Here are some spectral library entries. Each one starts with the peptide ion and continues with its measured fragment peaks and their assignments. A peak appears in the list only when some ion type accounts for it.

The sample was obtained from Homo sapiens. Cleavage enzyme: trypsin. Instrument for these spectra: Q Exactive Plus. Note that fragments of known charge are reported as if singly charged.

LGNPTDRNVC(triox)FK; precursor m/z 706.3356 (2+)
- 129.1023;32 = y1-H2O
- 130.0864;28 = y1-NH3
- 147.1128;70 = y1
- 171.1126;8 = b2
- 285.1562;17 = b3
- 294.1813;49 = y2
- 445.1746;30 = y3
- 754.3788;6 = b7
- 814.3882;10 = y6
- 967.4955;26 = b9
- 1127.5137;100 = y9
Probability: 90%